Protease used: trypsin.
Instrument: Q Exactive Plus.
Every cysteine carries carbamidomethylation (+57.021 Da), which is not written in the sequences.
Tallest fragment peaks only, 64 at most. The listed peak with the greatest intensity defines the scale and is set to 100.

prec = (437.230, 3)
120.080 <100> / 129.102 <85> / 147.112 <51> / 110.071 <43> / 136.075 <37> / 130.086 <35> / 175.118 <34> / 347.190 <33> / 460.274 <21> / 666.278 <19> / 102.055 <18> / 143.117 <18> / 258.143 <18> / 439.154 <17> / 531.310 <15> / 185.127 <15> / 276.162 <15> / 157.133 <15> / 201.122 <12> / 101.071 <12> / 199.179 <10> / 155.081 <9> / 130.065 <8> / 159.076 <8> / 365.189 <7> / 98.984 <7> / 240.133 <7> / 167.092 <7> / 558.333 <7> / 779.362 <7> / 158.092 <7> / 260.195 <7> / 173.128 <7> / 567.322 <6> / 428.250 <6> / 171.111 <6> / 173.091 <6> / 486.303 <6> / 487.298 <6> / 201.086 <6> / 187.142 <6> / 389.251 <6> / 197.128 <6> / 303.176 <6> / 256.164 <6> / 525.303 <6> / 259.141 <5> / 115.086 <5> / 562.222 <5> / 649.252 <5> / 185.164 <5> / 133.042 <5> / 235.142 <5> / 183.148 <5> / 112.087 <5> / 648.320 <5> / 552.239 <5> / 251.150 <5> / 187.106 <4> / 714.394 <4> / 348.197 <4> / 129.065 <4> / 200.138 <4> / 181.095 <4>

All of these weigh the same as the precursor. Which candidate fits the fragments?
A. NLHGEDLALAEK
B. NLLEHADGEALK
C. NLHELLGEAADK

Candidate A.

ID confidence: 0.99
Ion assignments:
- immonium E, 102.055
- immonium H, 110.071
- y1-18, 129.102
- y2-17^2+, 130.065
- y1-17, 130.086
- y1, 147.112
- a2, 200.138
- int(ALA), 256.164
- y2-18, 258.143
- y3, 347.190
- b3, 365.189
- int(HGED), 439.154
- y4, 460.274
- y5, 531.310
- b6-17, 649.252
- b6, 666.278
- b7, 779.362